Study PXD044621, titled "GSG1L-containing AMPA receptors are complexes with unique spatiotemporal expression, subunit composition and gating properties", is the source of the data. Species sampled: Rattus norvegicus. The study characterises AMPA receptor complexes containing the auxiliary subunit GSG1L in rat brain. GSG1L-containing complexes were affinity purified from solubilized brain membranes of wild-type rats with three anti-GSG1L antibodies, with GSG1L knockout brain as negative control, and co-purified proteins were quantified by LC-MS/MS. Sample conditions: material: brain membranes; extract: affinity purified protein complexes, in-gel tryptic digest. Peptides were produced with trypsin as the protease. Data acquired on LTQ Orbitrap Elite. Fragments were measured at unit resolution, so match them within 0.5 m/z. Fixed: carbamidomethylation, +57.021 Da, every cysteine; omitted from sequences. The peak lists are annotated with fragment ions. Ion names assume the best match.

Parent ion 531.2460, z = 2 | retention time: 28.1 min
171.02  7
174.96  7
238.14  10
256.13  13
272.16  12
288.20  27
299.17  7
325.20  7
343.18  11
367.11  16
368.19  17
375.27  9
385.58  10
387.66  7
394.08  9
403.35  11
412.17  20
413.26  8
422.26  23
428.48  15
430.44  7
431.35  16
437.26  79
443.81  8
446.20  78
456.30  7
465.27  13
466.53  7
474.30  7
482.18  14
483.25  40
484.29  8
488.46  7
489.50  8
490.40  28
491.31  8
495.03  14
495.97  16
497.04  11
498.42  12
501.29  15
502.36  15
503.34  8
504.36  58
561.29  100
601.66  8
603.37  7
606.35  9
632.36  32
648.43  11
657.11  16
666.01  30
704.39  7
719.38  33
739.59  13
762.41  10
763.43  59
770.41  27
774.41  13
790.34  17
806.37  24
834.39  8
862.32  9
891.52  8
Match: unassigned
Neutral mass: 1060.477 Da